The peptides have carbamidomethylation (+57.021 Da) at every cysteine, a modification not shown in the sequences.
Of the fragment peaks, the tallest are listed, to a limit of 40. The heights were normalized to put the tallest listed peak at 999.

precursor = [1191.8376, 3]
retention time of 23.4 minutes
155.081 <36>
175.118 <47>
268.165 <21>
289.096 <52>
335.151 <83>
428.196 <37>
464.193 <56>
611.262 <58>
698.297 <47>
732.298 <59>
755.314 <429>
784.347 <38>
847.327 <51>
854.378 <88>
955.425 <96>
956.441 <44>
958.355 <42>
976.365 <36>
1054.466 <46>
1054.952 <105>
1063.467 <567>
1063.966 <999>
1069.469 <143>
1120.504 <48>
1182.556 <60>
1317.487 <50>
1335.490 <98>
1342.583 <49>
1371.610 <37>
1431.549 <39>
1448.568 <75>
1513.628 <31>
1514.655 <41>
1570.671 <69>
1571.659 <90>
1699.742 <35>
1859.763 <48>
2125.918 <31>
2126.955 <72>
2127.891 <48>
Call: TGACQDVDECQAIPGICQGGNCINTVGSFECR [99%]
Mods: only the fixed ones
Share of listed intensity explained: 88%
Bonds covered: 18 of 31
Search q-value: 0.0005
Taxon: Homo sapiens
Order not shown by the fragments: T1-V7, C10-A12, P14-Q18, G20-N21
Explained peaks:
m/z 155.081: internal PG
m/z 175.118: y1
m/z 268.165: internal IPG
m/z 289.096: internal CQ
m/z 335.151: y2
m/z 428.196: internal PGIC
m/z 464.193: y3
m/z 611.262: y4
m/z 698.297: y5
m/z 732.298: b7
m/z 755.314: y6
m/z 847.327: b8
m/z 854.378: y7
m/z 955.425: y8
m/z 958.355: b9-H2O
m/z 976.365: b9
m/z 1054.466: y19-H2O++
m/z 1054.952: y19-NH3++
m/z 1063.467: y19++
m/z 1063.966: y19++ isotope
m/z 1069.469: y9
m/z 1182.556: y10
m/z 1317.487: b12-H2O
m/z 1335.490: b12
m/z 1342.583: y11
m/z 1431.549: b13-NH3
m/z 1448.568: b13
m/z 1513.628: y13
m/z 1570.671: y14
m/z 2125.918: y19

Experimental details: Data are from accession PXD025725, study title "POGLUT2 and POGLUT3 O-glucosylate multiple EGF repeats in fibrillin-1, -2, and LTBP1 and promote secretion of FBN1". Source organism: Homo sapiens. The sample: strain: HEK293T; material: recombinant protein purified from conditioned medium; genotype: POGLUT2 and POGLUT3 double knockout; protein: FBN2 N-terminal fragment. The sample was digested using trypsin. The mass spectrometer used was Q Exactive, with HCD as the fragmentation method.